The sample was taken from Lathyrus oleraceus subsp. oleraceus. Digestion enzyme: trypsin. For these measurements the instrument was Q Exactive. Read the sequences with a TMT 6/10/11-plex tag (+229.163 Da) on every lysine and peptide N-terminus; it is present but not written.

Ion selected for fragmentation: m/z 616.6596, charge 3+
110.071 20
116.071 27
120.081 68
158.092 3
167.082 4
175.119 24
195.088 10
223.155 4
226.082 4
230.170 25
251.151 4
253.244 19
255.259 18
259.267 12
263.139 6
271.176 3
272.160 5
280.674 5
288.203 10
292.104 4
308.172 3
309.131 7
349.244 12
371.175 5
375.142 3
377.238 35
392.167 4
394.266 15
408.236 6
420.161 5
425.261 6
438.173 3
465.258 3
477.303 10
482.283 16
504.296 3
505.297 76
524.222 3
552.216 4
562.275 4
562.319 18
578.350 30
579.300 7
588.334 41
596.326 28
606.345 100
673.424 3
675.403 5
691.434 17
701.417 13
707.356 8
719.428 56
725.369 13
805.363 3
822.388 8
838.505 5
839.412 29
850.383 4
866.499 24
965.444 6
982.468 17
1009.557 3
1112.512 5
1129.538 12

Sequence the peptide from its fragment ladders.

Precursor m/z = 616.6596, charge = 3+, neutral mass = 1846.957 Da.

Series: y; read from: C-terminus; start: water plus a proton (19.018):
y1 175.119: +156.101 = R
y2 288.203: +113.084 = L/I
y3 425.261: +137.058 = H
y4 482.283: +57.022 = G
y5 596.326: +114.043 = N
y6 725.369: +129.043 = E
y7 839.412: +114.043 = N
y8 982.468: +143.056 = E(+14.02)
y9 1129.538: +147.070 = F
Between the last y ion and the whole peptide (MH+): 718.43 = an unresolved gap

Stepping through the b ions from the N-terminus, beginning from a proton (1.007):
b1 377.238: +376.231 = F with the terminal +229.16
b2 505.297: +128.059 = Q
b3 606.345: +101.048 = T
b4 719.428: +113.083 = L/I
b5 866.499: +147.071 = F
b6 1009.557: +143.058 = E(+14.02)

The match is FQTLFE[Methyl]NENGHIR (calculated mass 1846.953 Da). The masses do not tell L from I, so that choice is not read from the ladders.

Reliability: probable, 90%
Annotated peaks: 110.071 imm H, 120.081 imm F, 158.092 y1-NH3, 175.119 y1, 195.088 GH internal, 223.155 HI-CO internal, 230.170 cleaved tag, 251.151 HI internal, 271.176 y2-NH3, 288.203 y2, 308.172 GHI internal, 309.131 NGH internal, 349.244 a1, 377.238 b1, 408.236 y3-NH3, 425.261 y3, 438.173 ENGH internal, 465.258 y4-NH3, 477.303 a2, 482.283 y4, 505.297 b2, 578.350 a3, 579.300 y5-NH3, 588.334 b3-H2O, 596.326 y5, 606.345 b3, 691.434 a4, 701.417 b4-H2O, 707.356 y6-H2O, 719.428 b4, 725.369 y6, 822.388 y7-NH3, 838.505 a5, 839.412 y7, 866.499 b5, 965.444 y8-NH3, 982.468 y8, 1009.557 b6, 1112.512 y9-NH3, 1129.538 y9